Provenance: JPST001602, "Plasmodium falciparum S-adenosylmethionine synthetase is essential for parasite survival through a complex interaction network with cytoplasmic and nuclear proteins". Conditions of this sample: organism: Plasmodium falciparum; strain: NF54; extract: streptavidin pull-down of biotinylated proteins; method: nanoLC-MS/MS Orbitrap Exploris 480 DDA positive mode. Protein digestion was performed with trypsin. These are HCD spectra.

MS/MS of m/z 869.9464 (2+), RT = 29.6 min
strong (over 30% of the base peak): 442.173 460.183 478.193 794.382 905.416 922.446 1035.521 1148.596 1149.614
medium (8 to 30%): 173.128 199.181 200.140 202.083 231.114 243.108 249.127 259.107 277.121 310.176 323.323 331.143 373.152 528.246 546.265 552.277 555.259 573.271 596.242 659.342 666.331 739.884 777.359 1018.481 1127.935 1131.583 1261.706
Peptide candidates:
* EFNSILLQQNNQYK 99%
Elemental formula: C77H119N21O25; Monoisotopic mass: 1737.8686 Da; Error: +5.5 ppm; Intensity explained: 66%; Bonds covered: 9 of 13; Measured neutral mass: 1737.878 Da; Order taken from the database: E1-F2, N3-S4, N11-Q12, Y13-K14
Peak identities:
m/z 202.083: internal NS
m/z 243.108: internal QN
m/z 249.127: a2
m/z 259.107: b2-18
m/z 277.121: b2
m/z 310.176: y2
m/z 373.152: b3-18
m/z 460.183: b4-18
m/z 478.193: b4
m/z 552.277: y4
m/z 573.271: b5-18
m/z 666.331: y5
m/z 777.359: y6-17
m/z 794.382: y6
m/z 905.416: y7-17
m/z 922.446: y7
m/z 1018.481: y8-17
m/z 1035.521: y8
m/z 1131.583: y9-17
m/z 1148.596: y9
m/z 1261.706: y10